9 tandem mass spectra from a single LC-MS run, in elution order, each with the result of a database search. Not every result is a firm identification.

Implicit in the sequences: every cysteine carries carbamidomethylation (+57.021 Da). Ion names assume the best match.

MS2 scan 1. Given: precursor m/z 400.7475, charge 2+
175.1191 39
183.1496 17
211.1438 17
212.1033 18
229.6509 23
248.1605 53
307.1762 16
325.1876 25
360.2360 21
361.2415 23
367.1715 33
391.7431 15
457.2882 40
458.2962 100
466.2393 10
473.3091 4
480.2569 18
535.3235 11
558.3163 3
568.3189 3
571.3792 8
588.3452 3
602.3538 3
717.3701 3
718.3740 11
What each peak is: 248.1605 is y2+ +TK, 361.2415 is y3+ +L, 458.2962 is y4+ +P, 229.6509 is y4++, 571.3792 is y5+ +I, 212.1033 is b2-H2O+, 325.1876 is b3-H2O+, 535.3235 is b5-H2O+, 391.7431 is prec-H2O++, 183.1496 is int IP-CO, 211.1438 is int IP
Peptide: QTIPLTK
Confidence: 80%
Other possibilities: n/a

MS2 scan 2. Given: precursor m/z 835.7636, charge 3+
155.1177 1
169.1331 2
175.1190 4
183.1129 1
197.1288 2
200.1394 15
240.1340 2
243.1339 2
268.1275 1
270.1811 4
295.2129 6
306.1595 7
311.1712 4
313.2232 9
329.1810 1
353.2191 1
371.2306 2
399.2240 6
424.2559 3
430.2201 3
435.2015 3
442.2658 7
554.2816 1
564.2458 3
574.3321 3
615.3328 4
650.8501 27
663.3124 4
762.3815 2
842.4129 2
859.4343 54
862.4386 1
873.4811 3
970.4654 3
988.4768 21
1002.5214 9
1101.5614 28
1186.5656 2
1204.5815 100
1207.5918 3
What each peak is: no assignments
Peptide: none found

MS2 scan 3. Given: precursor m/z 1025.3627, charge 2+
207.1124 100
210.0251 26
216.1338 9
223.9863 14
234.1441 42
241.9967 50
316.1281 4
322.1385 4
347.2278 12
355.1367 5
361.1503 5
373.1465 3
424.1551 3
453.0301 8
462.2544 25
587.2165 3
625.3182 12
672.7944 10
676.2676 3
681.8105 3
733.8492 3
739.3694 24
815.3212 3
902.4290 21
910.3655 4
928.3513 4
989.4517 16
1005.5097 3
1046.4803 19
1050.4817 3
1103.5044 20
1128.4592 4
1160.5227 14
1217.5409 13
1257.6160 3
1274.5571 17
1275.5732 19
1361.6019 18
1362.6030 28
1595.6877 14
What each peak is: no assignments
Peptide: no reliable match

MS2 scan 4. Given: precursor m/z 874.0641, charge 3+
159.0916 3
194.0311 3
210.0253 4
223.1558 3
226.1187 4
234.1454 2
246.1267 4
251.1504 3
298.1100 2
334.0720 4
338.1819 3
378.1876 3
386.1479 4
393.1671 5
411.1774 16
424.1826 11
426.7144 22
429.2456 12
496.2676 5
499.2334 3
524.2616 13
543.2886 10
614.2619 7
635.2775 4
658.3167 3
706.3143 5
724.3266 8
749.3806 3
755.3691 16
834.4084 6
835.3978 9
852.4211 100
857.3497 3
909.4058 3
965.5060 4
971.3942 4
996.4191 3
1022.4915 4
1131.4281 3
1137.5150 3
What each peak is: 429.2456 is y4+, 543.2886 is y5+ +N, 658.3167 is y6+ +D, 755.3691 is y7+ +P, 378.1876 is y7++, 852.4211 is y8+ +P, 426.7144 is y8++, 965.5060 is y9+ +I, 411.1774 is b3+ +WSH, 524.2616 is b4+ +I, 749.3806 is b6+ +PQ, 909.4058 is b7+ +C, 1022.4915 is b8+ +I, 1137.5150 is b9+ +D, 834.4084 is y8-H2O+, 835.3978 is y8-NH3+, 393.1671 is b3-H2O+, 246.1267 is a2+, 496.2676 is a4+, 223.1558 is int HI-CO, 226.1187 is int PQ, 251.1504 is int HI, 338.1819 is int SHI, 386.1479 is int PQC, 424.1826 is int PPDN, 499.2334 is int IPQC, 614.2619 is int PQCID, 635.2775 is int PPDNPN, 159.0916 is Imm-W
Peptide: WSHIPQCIDENNCIPPDNPNAK as its M+1 isotope
Confidence: 90%
Other possibilities: n/a

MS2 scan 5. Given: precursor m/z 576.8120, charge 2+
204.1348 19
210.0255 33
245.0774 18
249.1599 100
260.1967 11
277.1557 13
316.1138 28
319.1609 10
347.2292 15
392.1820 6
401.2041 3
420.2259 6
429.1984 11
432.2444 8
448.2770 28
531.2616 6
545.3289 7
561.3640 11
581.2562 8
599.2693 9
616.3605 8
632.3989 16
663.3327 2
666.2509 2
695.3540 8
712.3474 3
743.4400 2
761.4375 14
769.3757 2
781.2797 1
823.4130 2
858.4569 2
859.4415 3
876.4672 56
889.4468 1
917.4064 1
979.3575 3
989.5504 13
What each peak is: no assignments
Peptide: unassigned

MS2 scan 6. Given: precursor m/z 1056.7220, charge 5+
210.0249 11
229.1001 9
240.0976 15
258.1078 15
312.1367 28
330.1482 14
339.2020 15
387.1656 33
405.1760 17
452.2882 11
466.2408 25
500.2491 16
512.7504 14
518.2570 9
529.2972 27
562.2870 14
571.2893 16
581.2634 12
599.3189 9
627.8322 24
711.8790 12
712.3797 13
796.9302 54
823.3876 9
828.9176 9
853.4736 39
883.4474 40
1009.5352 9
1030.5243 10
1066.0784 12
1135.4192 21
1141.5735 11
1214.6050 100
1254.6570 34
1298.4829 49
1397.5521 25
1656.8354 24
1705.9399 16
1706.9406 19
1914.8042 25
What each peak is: no assignments
Peptide: no reliable match

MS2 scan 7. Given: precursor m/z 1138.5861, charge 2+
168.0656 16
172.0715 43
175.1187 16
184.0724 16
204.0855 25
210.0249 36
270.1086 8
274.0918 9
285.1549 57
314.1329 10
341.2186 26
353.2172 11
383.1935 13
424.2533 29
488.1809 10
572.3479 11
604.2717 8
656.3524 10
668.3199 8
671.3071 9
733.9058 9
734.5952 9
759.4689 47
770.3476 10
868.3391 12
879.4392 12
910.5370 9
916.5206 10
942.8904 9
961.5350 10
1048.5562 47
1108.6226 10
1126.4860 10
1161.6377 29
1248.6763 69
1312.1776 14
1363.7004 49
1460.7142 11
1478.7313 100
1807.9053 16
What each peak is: no assignments
Peptide: no peptide assigned

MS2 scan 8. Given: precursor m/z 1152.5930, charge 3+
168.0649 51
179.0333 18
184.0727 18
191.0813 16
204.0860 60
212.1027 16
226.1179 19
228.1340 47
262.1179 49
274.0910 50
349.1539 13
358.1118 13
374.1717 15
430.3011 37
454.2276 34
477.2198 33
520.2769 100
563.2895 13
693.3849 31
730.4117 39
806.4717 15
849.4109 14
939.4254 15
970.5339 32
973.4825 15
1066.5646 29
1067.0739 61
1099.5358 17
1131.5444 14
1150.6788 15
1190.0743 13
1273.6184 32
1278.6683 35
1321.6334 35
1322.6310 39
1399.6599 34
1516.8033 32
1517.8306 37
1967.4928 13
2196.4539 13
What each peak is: no assignments
Peptide: no confident match

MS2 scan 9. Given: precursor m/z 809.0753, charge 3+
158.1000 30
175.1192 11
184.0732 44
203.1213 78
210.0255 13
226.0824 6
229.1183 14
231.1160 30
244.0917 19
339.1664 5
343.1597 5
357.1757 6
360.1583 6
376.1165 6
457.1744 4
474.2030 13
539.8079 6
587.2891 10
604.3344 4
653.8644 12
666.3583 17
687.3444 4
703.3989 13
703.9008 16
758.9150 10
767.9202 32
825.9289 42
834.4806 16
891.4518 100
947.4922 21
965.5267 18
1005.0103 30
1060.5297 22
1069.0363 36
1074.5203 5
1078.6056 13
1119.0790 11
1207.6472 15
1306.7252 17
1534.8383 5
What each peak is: no assignments
Peptide: no peptide assigned

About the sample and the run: The sample derives from Salmo salar. Sample conditions: material: blood plasma. Digest: trypsin. The instrument used was Q Exactive.